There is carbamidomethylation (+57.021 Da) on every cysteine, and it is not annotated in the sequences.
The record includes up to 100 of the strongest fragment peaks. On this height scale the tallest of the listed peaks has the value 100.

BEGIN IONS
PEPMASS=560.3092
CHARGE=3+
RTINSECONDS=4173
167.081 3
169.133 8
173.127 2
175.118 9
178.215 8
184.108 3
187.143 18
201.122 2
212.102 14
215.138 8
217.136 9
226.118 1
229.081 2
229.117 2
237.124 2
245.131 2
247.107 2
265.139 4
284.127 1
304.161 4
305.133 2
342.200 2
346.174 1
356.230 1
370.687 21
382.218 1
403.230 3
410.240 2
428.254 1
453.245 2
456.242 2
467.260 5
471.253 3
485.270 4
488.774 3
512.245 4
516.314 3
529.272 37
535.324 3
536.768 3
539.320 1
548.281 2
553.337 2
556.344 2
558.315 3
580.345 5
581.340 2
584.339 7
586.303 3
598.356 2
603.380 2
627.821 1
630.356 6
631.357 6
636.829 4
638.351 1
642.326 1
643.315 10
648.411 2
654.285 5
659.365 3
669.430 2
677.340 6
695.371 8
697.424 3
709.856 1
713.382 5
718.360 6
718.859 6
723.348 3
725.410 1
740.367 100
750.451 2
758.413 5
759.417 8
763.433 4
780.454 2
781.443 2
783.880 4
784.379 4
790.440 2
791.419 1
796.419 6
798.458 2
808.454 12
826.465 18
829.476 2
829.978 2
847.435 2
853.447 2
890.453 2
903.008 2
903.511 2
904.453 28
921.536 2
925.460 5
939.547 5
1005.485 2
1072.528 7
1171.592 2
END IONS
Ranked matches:
* ELK[GG]IDIIPNPQER 99%
Formula: C73H123N21O24 | Theoretical neutral mass: 1677.9050 Da | Matched intensity: 54% | Bonds covered: 9 of 12 | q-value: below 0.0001 | Observed mass: 1677.906 Da
Labelled peaks: y6 = 740.367; y4 = 529.272; y6++ = 370.687; b6 = 826.465; int PN = 212.102; b6-H2O = 808.454; y5 = 643.315; y1 = 175.118; a2 = 215.138; b5-H2O = 695.371; int LK[GG]ID = 584.339; b5 = 713.382; b3-H2O = 467.260; b7 = 939.547; b4-H2O = 580.345; y2 = 304.161; y4-NH3 = 512.245; y4++ = 265.139; b3 = 485.270; int PN-CO = 184.108; int K[GG]ID = 471.253; b4 = 598.356; b7-H2O = 921.536; int ID-CO = 201.122; int ID = 229.117; int IDI = 342.200; y7 = 853.447; int LK[GG] = 356.230; int PQ = 226.118

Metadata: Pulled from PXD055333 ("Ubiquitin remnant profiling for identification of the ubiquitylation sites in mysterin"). Sample: Homo sapiens. Experimental condition: strain: HEK293T; material: cells; genotype: mysterin RING finger and ATPase mutant (H4014N/K2426A/K2775A) overexpression; extract: K-ε-GG ubiquitin remnant peptide enrichment. Proteins were proteolysed with trypsin. Note that the data were acquired on Orbitrap Fusion Lumos with HCD fragmentation.